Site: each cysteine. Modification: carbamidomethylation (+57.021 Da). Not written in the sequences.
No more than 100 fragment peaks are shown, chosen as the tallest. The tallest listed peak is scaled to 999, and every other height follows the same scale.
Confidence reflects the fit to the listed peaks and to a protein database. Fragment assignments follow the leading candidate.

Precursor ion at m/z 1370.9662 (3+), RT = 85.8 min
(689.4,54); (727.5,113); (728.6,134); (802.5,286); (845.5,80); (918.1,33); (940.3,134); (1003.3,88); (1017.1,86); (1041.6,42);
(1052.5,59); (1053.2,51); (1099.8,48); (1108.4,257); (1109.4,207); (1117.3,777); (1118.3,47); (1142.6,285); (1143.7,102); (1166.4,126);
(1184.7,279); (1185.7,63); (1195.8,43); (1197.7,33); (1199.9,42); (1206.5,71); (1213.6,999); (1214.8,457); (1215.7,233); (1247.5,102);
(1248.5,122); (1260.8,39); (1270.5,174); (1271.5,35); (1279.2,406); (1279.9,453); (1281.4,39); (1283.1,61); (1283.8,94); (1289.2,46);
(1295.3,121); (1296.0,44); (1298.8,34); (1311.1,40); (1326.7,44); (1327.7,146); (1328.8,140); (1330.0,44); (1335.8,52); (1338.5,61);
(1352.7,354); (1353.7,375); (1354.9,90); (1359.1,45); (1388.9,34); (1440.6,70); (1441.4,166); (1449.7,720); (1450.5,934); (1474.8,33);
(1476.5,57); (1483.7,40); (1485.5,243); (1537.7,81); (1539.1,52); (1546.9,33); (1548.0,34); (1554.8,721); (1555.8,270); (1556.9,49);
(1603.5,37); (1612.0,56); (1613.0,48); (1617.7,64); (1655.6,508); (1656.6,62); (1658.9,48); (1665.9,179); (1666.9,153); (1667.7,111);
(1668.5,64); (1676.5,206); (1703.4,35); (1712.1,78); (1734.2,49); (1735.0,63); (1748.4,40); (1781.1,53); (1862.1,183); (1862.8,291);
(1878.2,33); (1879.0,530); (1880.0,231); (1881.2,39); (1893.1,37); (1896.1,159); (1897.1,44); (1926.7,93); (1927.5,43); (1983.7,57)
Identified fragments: y6 689.4; y7 802.5; y17^2 940.3; b18^2 1017.1; b19^2 1052.5; b20^2 1117.3; y10 1142.6; y10 iso1 1143.7; y21^2 1166.4; y11 1213.6; y11 iso1 1214.8; y22^2 1247.5; b23^2 1279.2; y23^2 1283.1; y35^3 1295.3; b24^2 1327.7; b26^2 1449.7; b27^2 1485.5; y14-NH3 1537.7; y14 1554.8; y14 iso1 1555.8; y29^2 1612.0; b15 1617.7; b30^2 1655.6; y15-NH3 1665.9; y15-NH3 iso1 1666.9; y30^2 1676.5; b34^2 1862.1; y17 1879.0; y17 iso1 1880.0; b35^2 1926.7
Possible sequences: {"VEVTSEDEKELESAAYDHAEPVQPEDAPQDIANDELK": "99%"}
Formula: C174H268N44O71 | Calculated monoisotopic mass: 4109.8713 Da | Share of listed intensity explained: 54% | Bond coverage: 17 of 36 | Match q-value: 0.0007 | Organism: Saccharomyces cerevisiae | Neutral mass: 4109.877 Da | Residues whose order the peaks leave open: V1-E2, V3-D7, K9-A14, D17-H18, P21-Q23, E25-D26, P28-D30, A32-D34, L36-K37

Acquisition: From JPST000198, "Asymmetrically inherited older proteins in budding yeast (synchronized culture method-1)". This sample is of Saccharomyces cerevisiae origin. Recorded for this sample: material: mother cells; treatment: alpha-factor synchronization; time: one cell cycle after G1 release; fraction: fraction 1. The protease here was trypsin. Instrument = LTQ Orbitrap. Fragment masses are of low resolution, good to about 0.5 m/z.